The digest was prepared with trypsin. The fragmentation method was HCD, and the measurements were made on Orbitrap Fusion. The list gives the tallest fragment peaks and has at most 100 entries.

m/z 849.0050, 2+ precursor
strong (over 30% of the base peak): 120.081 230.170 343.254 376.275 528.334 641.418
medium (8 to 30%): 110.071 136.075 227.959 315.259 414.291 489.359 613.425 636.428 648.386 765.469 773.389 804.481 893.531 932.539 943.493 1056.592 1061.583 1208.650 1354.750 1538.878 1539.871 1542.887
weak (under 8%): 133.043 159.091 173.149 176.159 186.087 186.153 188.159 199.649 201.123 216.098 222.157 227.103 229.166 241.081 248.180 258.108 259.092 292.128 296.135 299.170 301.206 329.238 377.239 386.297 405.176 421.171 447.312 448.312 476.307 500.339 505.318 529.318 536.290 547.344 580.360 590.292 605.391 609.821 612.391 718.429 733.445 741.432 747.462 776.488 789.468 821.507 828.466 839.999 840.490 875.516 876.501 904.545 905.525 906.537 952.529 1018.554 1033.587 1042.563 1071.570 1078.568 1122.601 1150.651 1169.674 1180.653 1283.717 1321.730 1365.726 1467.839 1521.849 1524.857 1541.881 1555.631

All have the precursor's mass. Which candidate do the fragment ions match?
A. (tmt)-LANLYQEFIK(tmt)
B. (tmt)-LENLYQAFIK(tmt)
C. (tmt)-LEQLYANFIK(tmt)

(tmt)-LANLYQEFIK(tmt), labeled A. Matched b and y ion counts: 18 for A, 8 for B and 10 for C.

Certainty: 0.99
Peak labels: y_1 (376.275); y_2 (489.359); y_3 (636.428); y_4 (765.469); y_5 (893.531); y_6 (1056.592); y_7 (1169.674); y_8 (1283.717); y_9 (1354.750); b_1 (343.254); b_2 (414.291); b_3 (528.334); b_4 (641.418); b_5 (804.481); b_6 (932.539); b_7 (1061.583); b_8 (1208.650); b_9 (1321.730); y_4-H2O (747.462); y_5-H2O (875.516); y_5-NH3 (876.501); a_1 (315.259); a_2 (386.297); a_3 (500.339); a_4 (613.425); a_5 (776.488); a_6 (904.545); a_7 (1033.587); a_8 (1180.653); precursor-H2O++ (839.999); precursor-NH3++ (840.490); internal AN (186.087); internal QE (258.108); internal YQ (292.128); internal ANL (299.170); internal QEF (405.176); internal YQE (421.171); immonium F (120.081); immonium Y (136.075); intact tag (230.170)